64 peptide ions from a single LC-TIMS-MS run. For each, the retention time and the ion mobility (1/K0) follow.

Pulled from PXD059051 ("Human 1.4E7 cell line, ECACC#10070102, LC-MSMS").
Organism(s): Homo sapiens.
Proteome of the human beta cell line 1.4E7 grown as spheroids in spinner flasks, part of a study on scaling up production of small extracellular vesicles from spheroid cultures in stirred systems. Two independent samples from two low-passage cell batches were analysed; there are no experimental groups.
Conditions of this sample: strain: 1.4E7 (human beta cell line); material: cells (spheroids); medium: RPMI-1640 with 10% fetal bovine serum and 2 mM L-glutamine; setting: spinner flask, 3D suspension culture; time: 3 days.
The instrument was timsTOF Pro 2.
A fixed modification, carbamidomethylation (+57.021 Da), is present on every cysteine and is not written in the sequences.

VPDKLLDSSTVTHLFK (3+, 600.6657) RT 32.4 min; 1/K0 = 0.887
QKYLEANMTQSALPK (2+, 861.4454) RT 20.4 min; 1/K0 = 1.074
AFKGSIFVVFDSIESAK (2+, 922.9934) RT 41.7 min; 1/K0 = 1.152
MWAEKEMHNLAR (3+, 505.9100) RT 19.3 min; 1/K0 = 0.779
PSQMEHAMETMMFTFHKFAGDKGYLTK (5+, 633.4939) RT 41.4 min; 1/K0 = 0.889
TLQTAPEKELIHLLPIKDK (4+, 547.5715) RT 33.3 min; 1/K0 = 0.792
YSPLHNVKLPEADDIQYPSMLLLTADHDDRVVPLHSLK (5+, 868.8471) RT 37.4 min; 1/K0 = 1.060
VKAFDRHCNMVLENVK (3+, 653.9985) RT 16.6 min; 1/K0 = 0.861
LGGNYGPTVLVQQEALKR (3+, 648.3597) RT 28.8 min; 1/K0 = 0.890
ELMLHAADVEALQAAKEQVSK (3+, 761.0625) RT 31.5 min; 1/K0 = 1.024
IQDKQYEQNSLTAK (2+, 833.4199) RT 10.4 min; 1/K0 = 1.048
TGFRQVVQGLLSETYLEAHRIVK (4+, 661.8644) RT 42.0 min; 1/K0 = 0.867
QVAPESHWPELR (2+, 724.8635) RT 22.6 min; 1/K0 = 1.026
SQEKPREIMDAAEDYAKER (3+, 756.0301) RT 22.9 min; 1/K0 = 0.981
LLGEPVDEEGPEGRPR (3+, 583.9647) RT 17.3 min; 1/K0 = 0.841
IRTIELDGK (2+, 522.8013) RT 14.8 min; 1/K0 = 0.851
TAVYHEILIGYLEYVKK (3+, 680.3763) RT 38.0 min; 1/K0 = 0.921
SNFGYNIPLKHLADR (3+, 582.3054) RT 27.1 min; 1/K0 = 0.796
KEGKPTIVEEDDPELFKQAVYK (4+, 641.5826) RT 25.6 min; 1/K0 = 0.912
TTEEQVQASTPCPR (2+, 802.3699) RT 11.2 min; 1/K0 = 0.983
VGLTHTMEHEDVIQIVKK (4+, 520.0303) RT 21.7 min; 1/K0 = 0.792
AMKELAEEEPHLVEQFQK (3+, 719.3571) RT 27.4 min; 1/K0 = 0.907
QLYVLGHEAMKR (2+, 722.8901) RT 17.4 min; 1/K0 = 1.025
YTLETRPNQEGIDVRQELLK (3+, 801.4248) RT 27.2 min; 1/K0 = 1.020
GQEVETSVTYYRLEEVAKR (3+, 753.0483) RT 26.7 min; 1/K0 = 0.969
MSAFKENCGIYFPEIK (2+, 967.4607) RT 32.9 min; 1/K0 = 1.156
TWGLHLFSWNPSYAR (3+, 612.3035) RT 39.5 min; 1/K0 = 0.842
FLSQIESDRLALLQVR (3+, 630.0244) RT 35.7 min; 1/K0 = 0.901
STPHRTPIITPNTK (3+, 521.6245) RT 9.6 min; 1/K0 = 0.807
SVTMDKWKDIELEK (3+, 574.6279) RT 25.1 min; 1/K0 = 0.822
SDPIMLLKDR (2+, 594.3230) RT 27.1 min; 1/K0 = 0.923
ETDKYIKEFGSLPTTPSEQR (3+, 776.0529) RT 25.8 min; 1/K0 = 0.954
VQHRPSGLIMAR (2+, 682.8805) RT 11.6 min; 1/K0 = 0.973
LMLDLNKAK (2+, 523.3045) RT 20.5 min; 1/K0 = 0.873
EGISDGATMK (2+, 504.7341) RT 9.7 min; 1/K0 = 0.806
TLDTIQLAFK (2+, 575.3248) RT 33.8 min; 1/K0 = 0.872
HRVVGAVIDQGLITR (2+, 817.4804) RT 21.4 min; 1/K0 = 1.064
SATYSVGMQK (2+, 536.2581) RT 11.8 min; 1/K0 = 0.822
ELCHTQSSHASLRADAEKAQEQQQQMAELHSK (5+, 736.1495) RT 15.5 min; 1/K0 = 0.932
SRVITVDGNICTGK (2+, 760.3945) RT 15.7 min; 1/K0 = 0.994
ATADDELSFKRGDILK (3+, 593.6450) RT 22.4 min; 1/K0 = 0.820
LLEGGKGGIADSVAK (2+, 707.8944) RT 15.3 min; 1/K0 = 1.029
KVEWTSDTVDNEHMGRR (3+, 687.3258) RT 13.0 min; 1/K0 = 0.900
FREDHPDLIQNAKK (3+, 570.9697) RT 11.1 min; 1/K0 = 0.855
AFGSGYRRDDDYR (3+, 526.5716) RT 9.9 min; 1/K0 = 0.789
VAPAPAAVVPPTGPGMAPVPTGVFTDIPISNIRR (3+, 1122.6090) RT 41.2 min; 1/K0 = 1.166
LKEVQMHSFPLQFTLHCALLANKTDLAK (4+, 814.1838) RT 34.9 min; 1/K0 = 1.014
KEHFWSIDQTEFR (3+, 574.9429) RT 26.8 min; 1/K0 = 0.814
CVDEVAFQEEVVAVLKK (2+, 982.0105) RT 40.0 min; 1/K0 = 1.201
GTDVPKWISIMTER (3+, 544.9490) RT 37.0 min; 1/K0 = 0.812
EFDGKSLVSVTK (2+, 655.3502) RT 20.5 min; 1/K0 = 0.949
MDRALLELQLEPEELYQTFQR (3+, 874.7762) RT 42.0 min; 1/K0 = 0.988
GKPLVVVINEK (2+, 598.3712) RT 19.4 min; 1/K0 = 0.918
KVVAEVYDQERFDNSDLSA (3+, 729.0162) RT 24.0 min; 1/K0 = 0.869
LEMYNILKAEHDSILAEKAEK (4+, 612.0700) RT 32.8 min; 1/K0 = 0.851
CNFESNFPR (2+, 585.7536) RT 20.8 min; 1/K0 = 0.867
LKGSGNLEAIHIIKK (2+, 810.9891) RT 16.6 min; 1/K0 = 1.062
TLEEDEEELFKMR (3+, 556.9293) RT 33.4 min; 1/K0 = 0.854
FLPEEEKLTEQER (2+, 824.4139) RT 19.7 min; 1/K0 = 1.060
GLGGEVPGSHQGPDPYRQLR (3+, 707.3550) RT 17.9 min; 1/K0 = 0.889
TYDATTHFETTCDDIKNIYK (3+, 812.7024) RT 25.7 min; 1/K0 = 1.001
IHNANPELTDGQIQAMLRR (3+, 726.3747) RT 29.1 min; 1/K0 = 0.945
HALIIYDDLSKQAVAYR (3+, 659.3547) RT 29.9 min; 1/K0 = 0.935
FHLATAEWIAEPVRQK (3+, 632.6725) RT 30.0 min; 1/K0 = 0.918